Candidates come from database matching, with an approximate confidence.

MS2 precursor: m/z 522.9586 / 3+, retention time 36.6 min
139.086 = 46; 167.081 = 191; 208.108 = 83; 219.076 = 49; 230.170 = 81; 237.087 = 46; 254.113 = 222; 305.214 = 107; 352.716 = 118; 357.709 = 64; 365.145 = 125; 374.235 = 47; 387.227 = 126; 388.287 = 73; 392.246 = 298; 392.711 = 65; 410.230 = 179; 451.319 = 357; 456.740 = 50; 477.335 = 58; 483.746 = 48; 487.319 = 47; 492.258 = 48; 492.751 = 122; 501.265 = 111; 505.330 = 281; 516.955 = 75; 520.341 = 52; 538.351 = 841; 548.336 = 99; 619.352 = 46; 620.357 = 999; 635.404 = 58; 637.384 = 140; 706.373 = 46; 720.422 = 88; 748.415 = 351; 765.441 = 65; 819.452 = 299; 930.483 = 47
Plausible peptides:
1) [TMTpro]-SLDQDS[Dehydrated]PSK[TMTpro]: strong, 90%
Mods: a TMTpro tag on the N-terminus, dehydration on S6 and a TMTpro tag on K9 | Formula: C55[13C]14H113N13[15N]4O23 | Mass error: -0.4 ppm | Explained intensity: 75% | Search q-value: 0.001 | From protein: Bridge-like lipid transfer protein family member 1 (BLTP1, Q2LD37) | Location: 3830-3838 | Taxon: Homo sapiens | Residues whose order the peaks leave open: none
Matched peaks:
m/z 451.319: y(1)
m/z 538.351: y(2)
m/z 635.404: y(3)
m/z 352.716: y(4) 2+
m/z 819.452: y(5)
m/z 410.230: y(5) 2+
m/z 392.246: b(1)
m/z 505.330: b(2)
m/z 620.357: b(3)
m/z 748.415: b(4)
m/z 520.341: y(2)-H2O
m/z 930.483: y(6)-NH3
m/z 487.319: b(2)-H2O
m/z 477.335: a(2)
m/z 720.422: a(4)
m/z 516.955: precursor-H2O 3+
m/z 139.086: internal-S[Dehydrated]P-CO
m/z 167.081: internal-S[Dehydrated]P
m/z 254.113: internal-S[Dehydrated]PS
m/z 305.214: whole tag

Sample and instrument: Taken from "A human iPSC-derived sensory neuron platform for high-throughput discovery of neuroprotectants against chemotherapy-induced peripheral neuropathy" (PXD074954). The sample originates from Homo sapiens. Experimental condition: run type: fraction series; extract: Fe-NTA phosphopeptide enrichment; fraction: 4. The sample was digested using trypsin. Instrument = Orbitrap Ascend; fragmentation = HCD.